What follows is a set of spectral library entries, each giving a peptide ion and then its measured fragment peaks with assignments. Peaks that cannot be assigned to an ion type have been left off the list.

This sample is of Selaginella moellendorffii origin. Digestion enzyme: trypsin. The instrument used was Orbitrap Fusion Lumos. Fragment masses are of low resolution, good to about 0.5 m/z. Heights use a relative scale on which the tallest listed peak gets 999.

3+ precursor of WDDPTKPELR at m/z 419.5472
274.3 83 a2
288.2 182 y2
302.2 70 b2
322.1 90 y5^2+
414.0 999 precursor-18^3+
478.6 781 y8^2+
514.5 421 y4
536.1 661 y9^2+
Certainty: 98%